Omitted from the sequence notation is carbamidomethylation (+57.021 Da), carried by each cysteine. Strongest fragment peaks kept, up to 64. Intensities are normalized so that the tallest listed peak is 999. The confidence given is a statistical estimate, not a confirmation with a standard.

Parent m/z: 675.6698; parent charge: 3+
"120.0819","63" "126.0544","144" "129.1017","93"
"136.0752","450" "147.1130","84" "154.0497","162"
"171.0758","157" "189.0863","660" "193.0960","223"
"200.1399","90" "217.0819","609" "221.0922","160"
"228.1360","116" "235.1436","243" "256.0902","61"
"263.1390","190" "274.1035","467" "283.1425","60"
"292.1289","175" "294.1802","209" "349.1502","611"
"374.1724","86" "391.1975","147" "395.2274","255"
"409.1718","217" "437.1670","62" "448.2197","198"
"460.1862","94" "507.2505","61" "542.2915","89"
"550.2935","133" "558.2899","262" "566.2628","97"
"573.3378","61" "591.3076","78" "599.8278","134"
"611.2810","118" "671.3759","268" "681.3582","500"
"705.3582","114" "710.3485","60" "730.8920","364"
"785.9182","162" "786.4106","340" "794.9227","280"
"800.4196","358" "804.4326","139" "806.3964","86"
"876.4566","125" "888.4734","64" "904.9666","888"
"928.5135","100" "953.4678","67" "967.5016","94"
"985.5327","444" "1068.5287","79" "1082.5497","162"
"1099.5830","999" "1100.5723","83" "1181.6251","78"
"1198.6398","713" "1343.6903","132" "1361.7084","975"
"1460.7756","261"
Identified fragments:
y1 +K: 147.1130
y2 +F: 294.1802
y3 +T: 395.2274
y4 +Y: 558.2899
y5 +L: 671.3759
y6 +E: 800.4196
y7 +K: 928.5135
y8 +G: 985.5327
y9 +N: 1099.5830
y9++: 550.2935
y10 +V: 1198.6398
y10++: 599.8278
y11 +Y: 1361.7084
y11++: 681.3582
y12 +V: 1460.7756
y12++: 730.8920
y13++ +Q: 794.9227
y14++ +Y: 876.4566
y15++ +G: 904.9666
b2 +SE: 217.0819
b3 +G: 274.1035
b4 +Y: 437.1670
y1-H2O: 129.1017
y9-NH3: 1082.5497
y10-NH3: 1181.6251
y10-NH3++: 591.3076
y11-H2O: 1343.6903
y13-H2O++: 785.9182
y13-NH3++: 786.4106
b3-H2O: 256.0902
a2: 189.0863
a4: 409.1718
int(GY-CO): 193.0960
int(QV-CO): 200.1399
int(GY): 221.0922
int(QV): 228.1360
int(VY-CO): 235.1436
int(VY): 263.1390
int(YQ): 292.1289
int(GYQ): 349.1502
int(YQV): 391.1975
int(GYQV): 448.2197
imm. F: 120.0819
imm. Y: 136.0752
Sequence: SEGYQVYVNGKELYTFK
Chance of being right: 99%
Theoretical neutral mass: 2023.9891 Da; Precursor error: -0.8 ppm; Bond coverage: 15 of 16; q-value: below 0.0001; Order not shown by the fragments: S1-E2

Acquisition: Origin (species): Cyprinus carpio. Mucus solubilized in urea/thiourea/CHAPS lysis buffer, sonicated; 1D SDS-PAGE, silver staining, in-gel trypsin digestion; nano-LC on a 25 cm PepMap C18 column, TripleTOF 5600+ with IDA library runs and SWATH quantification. Experimental condition: material: skin mucus; treatment: Ichthyophthirius multifiliis exposure by cohabitation; time: 1 day post-exposure; group: exposed 1 day. enzyme=trypsin. The instrument used was TripleTOF 5600.